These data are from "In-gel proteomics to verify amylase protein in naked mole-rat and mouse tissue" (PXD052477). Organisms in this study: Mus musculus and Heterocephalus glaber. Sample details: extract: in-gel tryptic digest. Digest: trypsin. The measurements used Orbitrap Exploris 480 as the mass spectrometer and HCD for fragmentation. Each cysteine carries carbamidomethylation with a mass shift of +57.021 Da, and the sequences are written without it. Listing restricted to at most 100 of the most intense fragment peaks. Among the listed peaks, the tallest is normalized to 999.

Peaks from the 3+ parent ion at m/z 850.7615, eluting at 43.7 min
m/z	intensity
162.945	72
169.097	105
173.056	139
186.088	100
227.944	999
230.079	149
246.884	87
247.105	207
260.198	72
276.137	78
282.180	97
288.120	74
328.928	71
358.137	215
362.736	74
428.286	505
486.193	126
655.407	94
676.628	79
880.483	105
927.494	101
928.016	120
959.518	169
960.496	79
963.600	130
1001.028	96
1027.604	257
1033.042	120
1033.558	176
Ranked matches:
1) DGGQQFSAEFQTLNPM[Oxidation]KQVPALK	90%
Formula: C112H176N30O36S
Explained intensity: 54%
Backbone bonds with an ion: 10 of 22
Order taken from the database: D1-G2, S7-A8, E9-N14, P15-K17, Q18-V19, P20-A21, L22-K23
Peak identities:
- 169.097: int PA
- 173.056: b(2)
- 186.088: int GQ
- 230.079: b(3)
- 260.198: y(2)
- 276.137: int QF
- 282.180: int PAL
- 288.120: int SAE
- 358.137: b(4)
- 428.286: y(4)
- 486.193: b(5)
- 655.407: y(6)
- 880.483: y(15) 2+
- 959.518: y(17) 2+
- 963.600: y(9)-CH4SO
- 1027.604: y(9)
- 1033.042: y(18) 2+